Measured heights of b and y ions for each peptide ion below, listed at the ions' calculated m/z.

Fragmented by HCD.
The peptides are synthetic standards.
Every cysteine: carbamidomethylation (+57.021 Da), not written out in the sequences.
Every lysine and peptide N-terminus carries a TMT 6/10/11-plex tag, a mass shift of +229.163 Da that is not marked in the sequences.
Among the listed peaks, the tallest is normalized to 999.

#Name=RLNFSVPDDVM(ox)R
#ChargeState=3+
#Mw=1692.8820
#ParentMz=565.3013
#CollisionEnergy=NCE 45
MZ|Height|label
175.1190|972|y1
193.6393|233|b1^2+
250.1813|27|b2^2+
307.2028|342|b3^2+
322.1544|14|y2
374.6683|27|y6^2+
380.7370|219|b4^2+
386.2713|178|b1
421.2228|68|y3
424.2530|999|b5^2+
473.7872|370|b6^2+
499.3554|82|b2
522.3136|27|b7^2+
536.2497|55|y4
579.8271|260|b8^2+
613.3983|192|b3
637.3406|520|b9^2+
651.2767|41|y5
686.8748|14|b10^2+
748.3294|68|y6
760.4667|164|b4
847.4988|479|b5
946.5671|219|b6
1158.6469|41|b8
1273.6738|110|b9

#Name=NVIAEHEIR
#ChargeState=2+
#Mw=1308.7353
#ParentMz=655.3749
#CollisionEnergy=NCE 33
MZ|Height|label
175.1190|480|y1
288.2030|999|y2
344.2131|450|b1
417.2456|40|y3
443.2816|320|b2
447.2558|330|b6^2+
511.7770|549|b7^2+
554.3045|529|y4
556.3656|290|b3
568.3191|100|b8^2+
627.4027|190|b4
683.3471|50|y5
754.3842|210|y6
756.4453|619|b5
867.4683|270|y7
893.5042|150|b6
966.5367|150|y8
1022.5468|370|b7
1135.6309|140|b8

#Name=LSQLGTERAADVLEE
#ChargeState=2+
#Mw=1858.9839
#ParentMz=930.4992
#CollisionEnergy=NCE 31
MZ|Height|label
148.0604|20|y1
277.1030|20|y2
343.2543|280|b1
390.1871|20|y3
430.2863|60|b2
557.8245|60|b8^2+
558.3448|100|b3
593.3431|20|b9^2+
628.8616|50|b10^2+
671.4290|100|b4
686.3751|999|b11^2+
728.4504|40|b5
735.9093|200|b12^2+
792.4514|260|b13^2+
829.4981|20|b6
856.9727|490|b14^2+
902.4578|70|y8
958.5406|40|b7
1189.5696|60|y11
1302.6536|20|y12
1371.7429|10|b11
1517.7441|40|y14

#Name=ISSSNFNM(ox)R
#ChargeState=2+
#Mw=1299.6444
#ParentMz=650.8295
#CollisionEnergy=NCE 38
MZ|Height|label
175.1190|853|y1
322.1544|52|y2
343.2543|999|b1
430.2863|343|b2
436.1973|21|y3
517.3184|260|b3
604.3503|385|b4
718.3933|937|b5
865.4617|395|b6
871.3727|21|y7
958.4047|146|y8
979.5046|364|b7

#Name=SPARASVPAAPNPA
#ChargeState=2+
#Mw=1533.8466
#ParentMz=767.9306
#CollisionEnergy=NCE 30
MZ|Height|label
187.1077|899|y2
301.1506|70|y3
317.2022|130|b1
398.2034|380|y4
469.2405|90|y5
498.2954|30|b8^2+
533.8140|80|b9^2+
569.3325|460|b10^2+
617.8589|190|b11^2+
637.3304|150|y7
641.3932|40|b4
674.8804|999|b12^2+
723.4067|120|b13^2+
898.5308|210|b7
1066.6206|140|b9
1137.6577|759|b10
1218.6589|130|y13
1348.7534|310|b12

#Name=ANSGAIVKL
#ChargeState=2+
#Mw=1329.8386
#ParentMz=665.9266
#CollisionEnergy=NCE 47
MZ|Height|label
301.2073|450|b1
415.2502|310|b2
489.3598|330|y2
502.2823|190|b3
559.3038|519|b4
588.4282|240|y3
600.3793|10|b8^2+
630.3409|999|b5
701.5123|70|y4
743.4249|410|b6
772.5494|20|y5
829.5709|30|y6
842.4933|120|b7
916.6029|20|y7
1030.6458|10|y8

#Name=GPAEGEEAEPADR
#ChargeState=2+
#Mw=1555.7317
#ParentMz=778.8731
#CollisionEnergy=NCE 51
MZ|Height|label
175.1190|999|y1
287.1917|350|b1
290.1459|80|y2
361.1830|30|y3
384.2444|70|b2
455.2816|200|b3
458.2358|490|y4
584.3242|230|b4
587.2784|20|y5
641.3456|190|b5
658.3155|60|y6
770.3882|240|b6
787.3581|20|y7
899.4308|120|b7
970.4679|20|b8
973.4221|20|y9

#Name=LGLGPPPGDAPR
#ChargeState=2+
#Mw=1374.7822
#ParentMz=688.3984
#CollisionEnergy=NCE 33
MZ|Height|label
175.1190|120|y1
272.1717|90|y2
343.2088|999|y3
343.2543|240|b1
400.2757|190|b2
458.2358|10|y4
513.3598|300|b3
570.3813|450|b4
612.3100|30|y6
667.4340|90|b5
709.3628|60|y7
806.4155|220|y8
863.4370|250|y9
918.5610|10|b8
976.5211|40|y10
1033.5880|509|b9
1104.6251|70|b10

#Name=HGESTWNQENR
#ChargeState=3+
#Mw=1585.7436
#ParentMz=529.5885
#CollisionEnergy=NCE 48
MZ|Height|label
175.1190|919|y1
184.1182|999|b1^2+
212.6289|150|b2^2+
277.1502|330|b3^2+
289.1619|779|y2
320.6662|250|b4^2+
367.2291|919|b1
418.2045|160|y3
424.2506|749|b2
546.2631|400|y4
553.2932|959|b3
640.3252|400|b4
660.3060|699|y5
741.3729|140|b5
846.3853|280|y6

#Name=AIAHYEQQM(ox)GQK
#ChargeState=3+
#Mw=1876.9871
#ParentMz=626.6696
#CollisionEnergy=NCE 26
MZ|Height|label
311.6974|500|b4^2+
376.2757|500|y1
393.2290|500|b5^2+
457.7503|749|b6^2+
485.3285|250|b3
521.7796|999|b7^2+
561.3558|999|y3
585.8089|999|b8^2+
622.3874|500|b4
628.8108|250|y8^2+
659.3266|250|b9^2+
708.3912|500|y4
914.4933|250|b6

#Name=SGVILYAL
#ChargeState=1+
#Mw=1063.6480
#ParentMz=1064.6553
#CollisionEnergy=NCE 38
MZ|Height|label
317.2022|90|b1
374.2237|370|b2
473.2921|999|b3
586.3762|649|b4
699.4603|290|b5
862.5236|60|b6
933.5607|20|b7

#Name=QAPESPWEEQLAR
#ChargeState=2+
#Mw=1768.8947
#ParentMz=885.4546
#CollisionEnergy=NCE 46
MZ|Height|label
175.1190|490|y1
246.1561|90|y2
358.2288|999|b1
359.2401|130|y3
429.2659|460|b2
487.2987|140|y4
526.3187|30|b3
616.3413|110|y5
655.3613|210|b4
742.3933|210|b5
745.3839|30|y6
931.4632|20|y7
1025.5254|20|b7
1028.5160|60|y8
1115.5480|40|y9
1154.5680|10|b8
1244.5906|10|y10
1341.6433|30|y11
1412.6804|10|y12

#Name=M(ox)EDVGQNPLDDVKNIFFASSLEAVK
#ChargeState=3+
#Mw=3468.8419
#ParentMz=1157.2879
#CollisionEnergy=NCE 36
MZ|Height|label
376.2757|999|y1
377.2056|80|b1
475.3441|350|y2
506.2482|80|b2
546.3813|539|y3
621.2751|330|b3
675.4238|340|y4
720.3436|130|b4
777.3651|70|b5
788.5079|140|y5
875.5400|240|y6
905.4236|140|b6
956.5690|160|y13^2+
958.4954|90|b13^2+
962.5720|440|y7
1006.1033|490|y14^2+
1015.5169|170|b14^2+
1019.4666|210|b7
1033.6091|360|y8
1063.6167|420|y15^2+
1072.0590|70|b15^2+
1121.1302|100|y16^2+
1145.5931|80|b16^2+
1180.6775|350|y9
1219.1273|40|b17^2+
1226.1986|260|y18^2+
1254.6459|50|b18^2+
1283.2201|90|y19^2+
1327.7460|460|y10
1344.6302|70|b10
1375.7601|70|y21^2+
1425.2943|120|y22^2+
1440.8300|70|y11
1459.6572|80|b11
1462.7412|40|b22^2+
1547.3291|30|y24^2+
1547.7939|30|b24^2+
1554.8729|140|y12

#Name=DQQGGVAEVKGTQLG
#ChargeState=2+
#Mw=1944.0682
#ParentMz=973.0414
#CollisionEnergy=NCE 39
MZ|Height|label
345.1971|999|b1
473.2557|350|b2
601.3143|290|b3
658.3358|170|b4
715.3572|360|b5
735.9195|160|b10^2+
764.4302|90|b11^2+
800.9464|120|y14^2+
814.4257|320|b6
814.9540|80|b12^2+
832.5090|230|y6
878.9833|130|b13^2+
885.4628|240|b7
931.5774|100|y7
935.5254|30|b14^2+
1014.5054|360|b8
1060.6200|40|y8
1113.5737|140|b9
1131.6571|90|y9
1287.7469|30|y11
1344.7684|30|y12